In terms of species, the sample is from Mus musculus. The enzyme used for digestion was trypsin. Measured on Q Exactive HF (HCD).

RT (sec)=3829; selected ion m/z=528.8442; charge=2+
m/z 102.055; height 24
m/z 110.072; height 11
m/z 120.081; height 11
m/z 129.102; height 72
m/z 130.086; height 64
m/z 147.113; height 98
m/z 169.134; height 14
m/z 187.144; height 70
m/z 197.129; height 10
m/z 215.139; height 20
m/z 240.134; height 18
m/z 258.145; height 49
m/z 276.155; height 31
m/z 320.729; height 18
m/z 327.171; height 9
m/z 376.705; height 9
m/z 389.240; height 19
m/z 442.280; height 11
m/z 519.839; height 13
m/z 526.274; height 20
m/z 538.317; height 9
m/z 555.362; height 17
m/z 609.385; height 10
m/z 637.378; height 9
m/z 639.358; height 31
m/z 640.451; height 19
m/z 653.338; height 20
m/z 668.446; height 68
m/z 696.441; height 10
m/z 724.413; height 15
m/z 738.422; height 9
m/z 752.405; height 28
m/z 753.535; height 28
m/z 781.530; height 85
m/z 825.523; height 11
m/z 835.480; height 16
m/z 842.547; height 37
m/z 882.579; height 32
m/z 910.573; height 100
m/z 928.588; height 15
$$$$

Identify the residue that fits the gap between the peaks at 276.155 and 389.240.
That is a gap of 113.085, so it matches leucine or isoleucine (L/I) (residue mass 113.084).

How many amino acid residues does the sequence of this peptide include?
The peptide is 9 residues long.

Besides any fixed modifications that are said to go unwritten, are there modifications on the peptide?
No, none.

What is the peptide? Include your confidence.
1. TLARLILEK (99%)

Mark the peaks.
910.573 (b8), 147.113 (y1), 781.530 (b7), 129.102 (y1-H2O), 187.144 (a2), 668.446 (b6), 130.086 (y1-NH3), 258.145 (y2-H2O), 842.547 (y7), 882.579 (a8), 276.155 (y2), 753.535 (a7), 102.055 (E immonium), 215.139 (b2), 640.451 (a6), 389.240 (y3), 555.362 (b5), 519.839 (precursor-H2O++), 825.523 (y7-NH3), 442.280 (b4), 197.129 (b2-H2O)

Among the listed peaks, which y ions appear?
y1, y2, y3 and y7.